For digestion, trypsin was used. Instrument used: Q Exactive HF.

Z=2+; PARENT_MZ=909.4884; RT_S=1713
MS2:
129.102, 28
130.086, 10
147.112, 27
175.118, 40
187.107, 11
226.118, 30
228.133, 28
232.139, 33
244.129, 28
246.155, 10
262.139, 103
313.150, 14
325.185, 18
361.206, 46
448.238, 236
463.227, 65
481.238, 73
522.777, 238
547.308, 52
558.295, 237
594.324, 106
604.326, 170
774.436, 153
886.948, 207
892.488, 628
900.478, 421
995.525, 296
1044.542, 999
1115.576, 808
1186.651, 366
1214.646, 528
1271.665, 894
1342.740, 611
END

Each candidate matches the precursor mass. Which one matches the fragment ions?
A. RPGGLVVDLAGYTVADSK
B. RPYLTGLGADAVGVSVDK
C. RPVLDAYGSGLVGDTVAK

Best fit: B
Compare the matched b and y ions: 1 for A, 13 for B and 1 for C.

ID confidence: 99%
What each peak is: 147.112 -> y1 +K, 262.139 -> y2 +D, 361.206 -> y3 +V, 448.238 -> y4 +S, 547.308 -> y5 +V, 604.326 -> y6 +G, 774.436 -> y8 +AV, 1044.542 -> b10, 522.777 -> b10++, 1115.576 -> b11 +A, 558.295 -> b11++, 1214.646 -> b12 +V, 1271.665 -> b13 +G, 129.102 -> y1-H2O, 130.086 -> y1-NH3, 244.129 -> y2-H2O, 1186.651 -> a12, 900.478 -> parent-H2O++, 187.107 -> int VS, 228.133 -> int GLG